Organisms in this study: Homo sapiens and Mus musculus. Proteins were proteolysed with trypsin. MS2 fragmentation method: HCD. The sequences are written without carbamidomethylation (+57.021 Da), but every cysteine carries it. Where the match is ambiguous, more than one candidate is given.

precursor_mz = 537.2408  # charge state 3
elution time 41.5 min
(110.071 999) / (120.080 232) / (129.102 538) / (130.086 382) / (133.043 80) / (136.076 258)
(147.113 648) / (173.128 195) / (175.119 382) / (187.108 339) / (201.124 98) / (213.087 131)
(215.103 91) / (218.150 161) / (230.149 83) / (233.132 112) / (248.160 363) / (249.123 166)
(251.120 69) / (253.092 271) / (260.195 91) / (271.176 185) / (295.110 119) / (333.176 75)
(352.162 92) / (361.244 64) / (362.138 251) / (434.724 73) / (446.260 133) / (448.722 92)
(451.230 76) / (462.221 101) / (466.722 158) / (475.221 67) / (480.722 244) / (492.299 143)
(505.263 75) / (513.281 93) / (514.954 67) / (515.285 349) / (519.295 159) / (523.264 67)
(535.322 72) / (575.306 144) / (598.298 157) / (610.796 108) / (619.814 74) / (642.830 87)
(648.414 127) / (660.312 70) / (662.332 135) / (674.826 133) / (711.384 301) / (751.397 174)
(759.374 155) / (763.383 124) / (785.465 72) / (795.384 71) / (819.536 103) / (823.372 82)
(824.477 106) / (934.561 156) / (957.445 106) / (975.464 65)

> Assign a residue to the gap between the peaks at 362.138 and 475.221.
Subtraction gives 113.083, which matches the residue mass of leucine or isoleucine (L/I) (113.084).

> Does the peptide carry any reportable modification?
Yes - oxidation on M3.

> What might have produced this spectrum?
#1 DVM[+15.9949]ICPDTSLEDAK, 99%

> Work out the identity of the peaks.
147.113 [y(1)] | 129.102 [y(1)-H2O] | 130.086 [y(1)-NH3] | 187.108 [a(2)] | 362.138 [b(3)] | 218.150 [y(2)] | 575.306 [y(5)] | 662.332 [y(6)] | 763.383 [y(7)] | 957.445 [y(9)-H2O] | 462.221 [y(4)] | 201.124 [y(2)-NH3] | 215.103 [b(2)] | 133.043 [imm C(cam)] | 333.176 [y(3)] | 475.221 [b(4)] | 975.464 [y(9)]
Probably mixed in: HDVVFLITK (2+, m/z 536.31): 248.160 [y(2)] | 253.092 [b(2)] | 352.162 [b(3)] | 361.244 [y(3)] | 451.230 [b(4)] | 598.298 [b(5)] | 711.384 [b(6)] | 819.536 [y(7)] | 934.561 [y(8)]